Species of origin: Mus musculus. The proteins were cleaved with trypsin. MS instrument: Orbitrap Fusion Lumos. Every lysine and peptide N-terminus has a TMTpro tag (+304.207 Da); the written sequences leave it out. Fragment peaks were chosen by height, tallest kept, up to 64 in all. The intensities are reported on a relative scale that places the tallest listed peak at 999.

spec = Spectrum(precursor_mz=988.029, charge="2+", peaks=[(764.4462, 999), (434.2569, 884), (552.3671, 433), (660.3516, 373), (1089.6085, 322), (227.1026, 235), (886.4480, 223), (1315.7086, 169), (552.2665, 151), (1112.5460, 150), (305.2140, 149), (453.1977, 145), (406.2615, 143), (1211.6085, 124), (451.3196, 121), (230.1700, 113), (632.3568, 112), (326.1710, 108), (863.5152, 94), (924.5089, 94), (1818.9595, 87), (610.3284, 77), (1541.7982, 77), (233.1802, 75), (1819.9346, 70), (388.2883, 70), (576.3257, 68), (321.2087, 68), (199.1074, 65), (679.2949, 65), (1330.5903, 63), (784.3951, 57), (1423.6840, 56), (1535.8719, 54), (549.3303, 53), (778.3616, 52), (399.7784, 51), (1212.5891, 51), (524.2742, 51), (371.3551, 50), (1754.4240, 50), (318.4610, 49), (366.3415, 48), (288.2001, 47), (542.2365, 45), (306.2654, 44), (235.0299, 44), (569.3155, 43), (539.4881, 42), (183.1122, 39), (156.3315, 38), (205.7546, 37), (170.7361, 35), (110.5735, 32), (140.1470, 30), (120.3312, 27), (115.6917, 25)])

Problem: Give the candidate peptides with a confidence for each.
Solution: EPEPEPEVPDTK, 0.99

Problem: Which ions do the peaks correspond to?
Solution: [(764.4462, "y4+"), (434.2569, "b1+"), (552.3671, "y2+"), (660.3516, "b3+"), (1089.6085, "y7+"), (227.1026, "int. PE"), (886.4480, "b5+"), (1315.7086, "y9+"), (552.2665, "int. PEPEV"), (1112.5460, "b7+"), (305.2140, "tag ion"), (453.1977, "int. PEPE"), (406.2615, "a1+"), (1211.6085, "b8+"), (451.3196, "y1+"), (632.3568, "a3+"), (326.1710, "int. PEV"), (863.5152, "y5+"), (1541.7982, "y11+"), (199.1074, "int. PE-CO"), (679.2949, "int. PEPEPE"), (1423.6840, "b10+")]

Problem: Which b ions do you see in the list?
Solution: b1, b3, b5, b7, b8 and b10.

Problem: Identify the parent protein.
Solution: Small ribosomal subunit protein uS5m (Mrps5, Q99N87), residues 396 to 407.